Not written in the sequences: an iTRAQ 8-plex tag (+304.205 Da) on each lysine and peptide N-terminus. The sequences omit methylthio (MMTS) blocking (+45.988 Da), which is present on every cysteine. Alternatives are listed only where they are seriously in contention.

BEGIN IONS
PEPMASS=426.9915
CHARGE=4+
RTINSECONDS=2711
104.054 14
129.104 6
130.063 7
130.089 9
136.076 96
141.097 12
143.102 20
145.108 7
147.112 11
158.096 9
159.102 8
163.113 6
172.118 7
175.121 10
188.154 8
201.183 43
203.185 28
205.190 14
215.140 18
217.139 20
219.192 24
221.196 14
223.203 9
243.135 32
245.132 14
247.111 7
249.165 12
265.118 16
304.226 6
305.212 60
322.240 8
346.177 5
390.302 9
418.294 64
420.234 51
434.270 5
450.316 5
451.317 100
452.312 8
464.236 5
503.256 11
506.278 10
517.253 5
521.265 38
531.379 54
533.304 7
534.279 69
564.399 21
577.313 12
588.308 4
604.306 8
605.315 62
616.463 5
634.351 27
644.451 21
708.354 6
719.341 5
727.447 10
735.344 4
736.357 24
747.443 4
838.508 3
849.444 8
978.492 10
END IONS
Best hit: DNAMLEYLK
Chance of being right: 0.99
Modifications: only the fixed ones
Elemental formula: C62[13C]14H125N17[15N]2O22S
Calculated mass: 1703.9378 Da
Backbone bonds with an ion: 8 of 8
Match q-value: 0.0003
Protein match: Ezrin (EZR, P15311)
Position in protein: 185-193
Ion assignments:
  451.317 y1
  136.076 imm. Y
  534.279 b2
  605.315 b3
  305.212 cleaved tag
  420.234 b1
  634.351 y8-H2O^2+
  736.357 b4
  564.399 y2
  104.054 imm. M
  245.132 internal ML
  506.278 a2
  978.492 b6
  849.444 b5
  517.253 b2-NH3
  719.341 b4-NH3
  838.508 y4-H2O

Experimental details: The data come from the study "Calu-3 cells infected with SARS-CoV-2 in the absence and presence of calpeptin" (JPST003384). The sample derives from Homo sapiens. The sample: strain: Calu-3; material: cells. The protein sample was treated with trypsin for digestion. Acquisition was done on TripleTOF 5600.